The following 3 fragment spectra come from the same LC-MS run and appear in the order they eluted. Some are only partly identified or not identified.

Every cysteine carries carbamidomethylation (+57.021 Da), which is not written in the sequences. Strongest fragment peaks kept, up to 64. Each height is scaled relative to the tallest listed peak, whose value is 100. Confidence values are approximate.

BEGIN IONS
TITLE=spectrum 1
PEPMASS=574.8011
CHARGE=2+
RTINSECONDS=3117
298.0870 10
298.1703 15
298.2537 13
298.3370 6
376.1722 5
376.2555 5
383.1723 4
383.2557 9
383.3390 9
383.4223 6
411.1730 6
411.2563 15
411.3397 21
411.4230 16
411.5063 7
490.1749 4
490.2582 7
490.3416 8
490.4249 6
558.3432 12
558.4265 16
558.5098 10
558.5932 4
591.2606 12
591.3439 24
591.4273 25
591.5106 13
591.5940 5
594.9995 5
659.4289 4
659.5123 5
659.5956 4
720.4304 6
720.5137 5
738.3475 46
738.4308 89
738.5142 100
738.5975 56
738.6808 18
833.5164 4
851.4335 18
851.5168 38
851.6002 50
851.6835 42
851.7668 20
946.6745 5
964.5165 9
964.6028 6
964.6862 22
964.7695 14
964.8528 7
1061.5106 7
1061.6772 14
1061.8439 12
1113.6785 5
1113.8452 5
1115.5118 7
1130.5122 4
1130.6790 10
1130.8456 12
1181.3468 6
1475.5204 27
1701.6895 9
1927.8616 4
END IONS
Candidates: {"SPIIFTNN[Deamidated]GGK": "moderate"}
Identified fragments: 298.1703 b(3), 376.1722 y(4), 411.2563 b(4), 558.3432 b(5), 591.2606 y(6), 738.3475 y(7), 851.4335 y(8), 964.5165 y(9)

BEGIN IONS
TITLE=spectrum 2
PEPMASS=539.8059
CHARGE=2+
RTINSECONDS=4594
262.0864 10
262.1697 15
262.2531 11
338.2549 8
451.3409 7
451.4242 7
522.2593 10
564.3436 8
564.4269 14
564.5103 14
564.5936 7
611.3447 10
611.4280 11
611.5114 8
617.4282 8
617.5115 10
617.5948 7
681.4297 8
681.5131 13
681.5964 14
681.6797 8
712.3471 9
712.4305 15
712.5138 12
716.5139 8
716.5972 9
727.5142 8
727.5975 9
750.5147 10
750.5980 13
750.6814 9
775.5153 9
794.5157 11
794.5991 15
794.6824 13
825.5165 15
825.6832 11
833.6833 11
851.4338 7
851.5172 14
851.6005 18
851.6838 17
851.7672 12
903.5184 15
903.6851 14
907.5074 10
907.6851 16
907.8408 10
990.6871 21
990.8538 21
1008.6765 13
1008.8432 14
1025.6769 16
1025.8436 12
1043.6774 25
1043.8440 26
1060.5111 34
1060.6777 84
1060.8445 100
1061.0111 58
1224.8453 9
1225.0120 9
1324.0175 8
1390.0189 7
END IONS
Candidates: {"INTWLIYR": "low"}
Identified fragments: 564.3436 y(4)

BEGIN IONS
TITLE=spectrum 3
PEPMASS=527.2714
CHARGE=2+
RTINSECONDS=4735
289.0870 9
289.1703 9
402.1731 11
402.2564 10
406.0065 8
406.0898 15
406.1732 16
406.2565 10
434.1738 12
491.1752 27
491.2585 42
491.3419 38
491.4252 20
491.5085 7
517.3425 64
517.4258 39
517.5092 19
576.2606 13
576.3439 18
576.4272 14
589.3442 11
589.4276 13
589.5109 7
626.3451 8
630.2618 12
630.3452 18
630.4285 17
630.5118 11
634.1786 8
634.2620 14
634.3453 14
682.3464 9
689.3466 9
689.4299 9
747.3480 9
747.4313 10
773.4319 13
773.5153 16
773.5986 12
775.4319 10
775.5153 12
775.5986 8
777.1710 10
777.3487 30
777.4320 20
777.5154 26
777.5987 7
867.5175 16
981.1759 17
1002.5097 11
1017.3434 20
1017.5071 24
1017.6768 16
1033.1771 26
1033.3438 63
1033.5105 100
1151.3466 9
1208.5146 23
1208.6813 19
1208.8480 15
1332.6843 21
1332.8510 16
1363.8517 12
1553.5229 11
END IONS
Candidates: {"EFFIDLNR": "high"}
Identified fragments: 289.1703 y(2), 402.2564 y(3), 406.1732 b(3)-H2O, 630.3452 y(5), 634.2620 b(5)-H2O, 747.3480 b(6)-H2O, 777.4320 y(6)

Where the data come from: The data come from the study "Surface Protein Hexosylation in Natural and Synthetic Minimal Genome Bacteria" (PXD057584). Organisms in this study: Mycoplasmoides genitalium G37 and Mycoplasma mycoides subsp. capri str. GM12. The study tests whether the surface protein hexosylation system, which uses hexoses cleaved from exogenous oligosaccharides, is conserved in minimal-genome mycoplasmas, including the synthetic minimal bacterium JCVI-Syn3A. Membrane-enriched proteins were digested and analysed by LC-MS/MS to find hexosylated peptides and sites. Sample conditions: strain: JCVI-Syn3A; material: membrane-enriched cell fraction; genotype: synthetic minimal genome; medium: SP4 medium with 3 mg/mL maltose; time: stationary phase; extract: trypsin/Lys-C digest, C18 cleanup. Proteins were digested with trypsin. The spectra were recorded on LTQ Orbitrap Velos Pro.